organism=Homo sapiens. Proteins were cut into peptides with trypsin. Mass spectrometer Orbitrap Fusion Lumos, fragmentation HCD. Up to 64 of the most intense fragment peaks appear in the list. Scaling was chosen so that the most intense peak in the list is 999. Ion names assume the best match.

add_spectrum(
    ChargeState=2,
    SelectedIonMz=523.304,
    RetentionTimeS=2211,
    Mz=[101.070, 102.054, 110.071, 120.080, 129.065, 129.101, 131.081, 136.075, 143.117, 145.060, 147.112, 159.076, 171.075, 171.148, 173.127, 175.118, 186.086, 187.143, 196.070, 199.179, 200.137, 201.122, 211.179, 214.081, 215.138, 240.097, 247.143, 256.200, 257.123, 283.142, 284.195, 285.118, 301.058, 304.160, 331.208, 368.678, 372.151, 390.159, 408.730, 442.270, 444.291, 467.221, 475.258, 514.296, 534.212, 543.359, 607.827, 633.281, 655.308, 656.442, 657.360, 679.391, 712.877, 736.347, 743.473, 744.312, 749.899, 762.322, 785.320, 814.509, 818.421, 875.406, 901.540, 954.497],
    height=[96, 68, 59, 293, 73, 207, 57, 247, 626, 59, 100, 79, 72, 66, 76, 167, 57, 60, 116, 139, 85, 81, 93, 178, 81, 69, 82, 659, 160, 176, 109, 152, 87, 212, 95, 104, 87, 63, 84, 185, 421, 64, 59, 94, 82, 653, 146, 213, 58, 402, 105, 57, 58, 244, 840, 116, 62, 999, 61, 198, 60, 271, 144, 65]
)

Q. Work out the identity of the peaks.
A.
mz,ion
145.06,b2
175.12,y1
214.08,b3-H2O
285.12,b4-H2O
331.21,y2
372.15,b5-H2O
390.16,b5
442.27,y8-H2O++
444.29,y3
514.30,precursor-H2O++
543.36,y4
656.44,y5
743.47,y6
814.51,y7
901.54,y8

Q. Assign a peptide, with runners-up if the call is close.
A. GSSASLVLK[Formyl]R (90%)

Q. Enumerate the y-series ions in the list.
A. y1, y2, y3, y4, y5, y6, y7 and y8.